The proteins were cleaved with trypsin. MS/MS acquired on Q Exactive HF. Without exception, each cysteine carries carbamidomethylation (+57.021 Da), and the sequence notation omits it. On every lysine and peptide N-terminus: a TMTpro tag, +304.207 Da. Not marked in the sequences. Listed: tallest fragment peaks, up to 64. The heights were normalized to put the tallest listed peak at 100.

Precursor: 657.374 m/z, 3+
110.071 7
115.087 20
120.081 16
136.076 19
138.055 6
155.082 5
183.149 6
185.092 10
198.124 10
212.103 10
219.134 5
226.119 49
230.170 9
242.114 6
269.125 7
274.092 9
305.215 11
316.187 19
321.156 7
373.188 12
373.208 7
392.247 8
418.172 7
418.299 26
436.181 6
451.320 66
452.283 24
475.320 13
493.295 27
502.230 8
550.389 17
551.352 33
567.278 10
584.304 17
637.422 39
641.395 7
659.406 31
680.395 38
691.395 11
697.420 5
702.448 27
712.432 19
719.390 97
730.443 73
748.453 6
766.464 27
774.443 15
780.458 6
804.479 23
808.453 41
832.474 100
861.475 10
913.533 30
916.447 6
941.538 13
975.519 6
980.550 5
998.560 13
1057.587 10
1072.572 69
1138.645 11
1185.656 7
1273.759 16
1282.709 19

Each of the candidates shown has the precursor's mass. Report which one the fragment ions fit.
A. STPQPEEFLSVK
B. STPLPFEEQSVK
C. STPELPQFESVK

Final answer: C, STPELPQFESVK. Counting the matched b and y ions gives 5 for A, 5 for B and 11 for C.

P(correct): 99%
Ions assigned: 120.081 = immonium F, 305.215 = cleaved tag, 373.188 = internal-PQF, 392.247 = b1, 451.320 = y1, 493.295 = b2, 502.230 = internal-PQFE, 550.389 = y2, 637.422 = y3, 691.395 = a4, 719.390 = b4, 748.453 = y4-H2O, 766.464 = y4, 804.479 = a5, 832.474 = b5, 913.533 = y5, 1057.587 = b7, 1138.645 = y7